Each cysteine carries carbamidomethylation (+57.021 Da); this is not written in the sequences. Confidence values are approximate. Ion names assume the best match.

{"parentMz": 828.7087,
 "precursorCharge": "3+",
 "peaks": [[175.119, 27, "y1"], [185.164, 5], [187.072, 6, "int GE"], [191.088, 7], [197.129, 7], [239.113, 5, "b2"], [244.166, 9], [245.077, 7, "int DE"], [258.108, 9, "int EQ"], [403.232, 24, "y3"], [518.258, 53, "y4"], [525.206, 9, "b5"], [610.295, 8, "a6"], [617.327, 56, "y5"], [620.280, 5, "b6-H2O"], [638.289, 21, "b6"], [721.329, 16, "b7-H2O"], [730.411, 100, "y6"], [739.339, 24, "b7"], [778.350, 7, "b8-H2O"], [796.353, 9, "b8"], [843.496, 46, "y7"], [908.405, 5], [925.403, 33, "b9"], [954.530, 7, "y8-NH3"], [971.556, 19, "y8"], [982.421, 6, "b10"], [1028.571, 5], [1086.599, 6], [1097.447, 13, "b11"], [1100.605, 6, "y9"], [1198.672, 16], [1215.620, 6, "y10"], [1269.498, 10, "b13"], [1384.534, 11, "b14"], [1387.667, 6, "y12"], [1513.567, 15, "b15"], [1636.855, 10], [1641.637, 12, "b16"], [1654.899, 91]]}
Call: HTGDNLTGEGDGDDEQILVDLDR
Certainty: 0.99
Precursor error: -0.2 ppm | Bond coverage: 17 of 22 | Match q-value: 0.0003 | Protein: General stress protein 16U (yceD2, A0ABY3YW39) | Location: 75-97 | Observed mass: 2483.104 Da | Stretches of unproven order: H1-T2, G3-N5, G12-D13, L21-D22

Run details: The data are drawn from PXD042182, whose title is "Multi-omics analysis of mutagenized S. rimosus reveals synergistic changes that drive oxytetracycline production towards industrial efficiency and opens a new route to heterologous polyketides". In terms of species, the sample is from Streptomyces rimosus subsp. rimosus. Sample details: material: cells. Protease for the digest: trypsin. The mass spectrometer used for acquisition was Q Exactive HF. Processing: isotope clusters collapsed and converted to charge 1; other peaks left as measured.